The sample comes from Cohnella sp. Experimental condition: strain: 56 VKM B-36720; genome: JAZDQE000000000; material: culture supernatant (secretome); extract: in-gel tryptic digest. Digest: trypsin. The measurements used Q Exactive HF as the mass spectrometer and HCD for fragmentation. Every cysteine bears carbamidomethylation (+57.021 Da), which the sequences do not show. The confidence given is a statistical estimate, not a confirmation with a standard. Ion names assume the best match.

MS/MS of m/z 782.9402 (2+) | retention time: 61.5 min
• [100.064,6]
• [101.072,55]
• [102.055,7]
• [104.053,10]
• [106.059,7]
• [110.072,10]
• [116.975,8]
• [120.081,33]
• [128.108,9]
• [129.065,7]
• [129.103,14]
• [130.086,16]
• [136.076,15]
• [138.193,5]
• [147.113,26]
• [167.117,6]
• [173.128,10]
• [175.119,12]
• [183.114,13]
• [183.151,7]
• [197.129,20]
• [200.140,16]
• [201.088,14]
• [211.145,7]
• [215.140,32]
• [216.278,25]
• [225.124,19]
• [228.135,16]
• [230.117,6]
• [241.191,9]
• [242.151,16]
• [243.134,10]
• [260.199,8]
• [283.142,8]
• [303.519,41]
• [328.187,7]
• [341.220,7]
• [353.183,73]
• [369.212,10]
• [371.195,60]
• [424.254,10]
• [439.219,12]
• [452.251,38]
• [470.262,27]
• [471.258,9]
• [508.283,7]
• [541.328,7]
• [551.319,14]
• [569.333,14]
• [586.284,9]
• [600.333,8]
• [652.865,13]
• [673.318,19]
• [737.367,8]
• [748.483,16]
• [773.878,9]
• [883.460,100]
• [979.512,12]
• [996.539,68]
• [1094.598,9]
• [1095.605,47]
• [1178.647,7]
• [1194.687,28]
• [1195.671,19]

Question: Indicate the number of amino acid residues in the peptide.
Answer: 13 residues long.

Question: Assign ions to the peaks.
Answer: 147.113 -> y1 +K | 439.219 -> y3 +YE | 586.284 -> y4 +F | 673.318 -> y5 +S | 883.460 -> y7 +PI | 996.539 -> y8 +L | 1095.605 -> y9 +V | 1194.687 -> y10 +V | 243.134 -> b2 +EL | 371.195 -> b3 +Q | 470.262 -> b4 +V | 569.333 -> b5 +V | 129.103 -> y1-H2O | 130.086 -> y1-NH3 | 979.512 -> y8-NH3 | 652.865 -> y11-H2O++ | 225.124 -> b2-H2O | 353.183 -> b3-H2O | 452.251 -> b4-H2O | 551.319 -> b5-H2O | 102.055 -> a1 | 215.140 -> a2 | 183.151 -> internal-LP-CO | 200.140 -> internal-QV-CO | 211.145 -> internal-LP | 228.135 -> internal-QV | 242.151 -> internal-LQ | 341.220 -> internal-LQV | 101.072 -> Imm-Q | 120.081 -> Imm-F | 136.076 -> Imm-Y

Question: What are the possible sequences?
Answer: ELQVVLPISFYEK [secure, 99%]

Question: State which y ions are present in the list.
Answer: y1, y3, y4, y5, y7, y8, y9 and y10.

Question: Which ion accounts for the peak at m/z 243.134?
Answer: Identity of m/z 243.134: b2 - the first 2 residues (EL), charge 1+.

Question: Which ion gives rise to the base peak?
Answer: The signal at m/z 883.460 is annotated y7: the last 7 residues (PISFYEK), charge 1+.

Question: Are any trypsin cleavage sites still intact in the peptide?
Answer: No missed cleavages.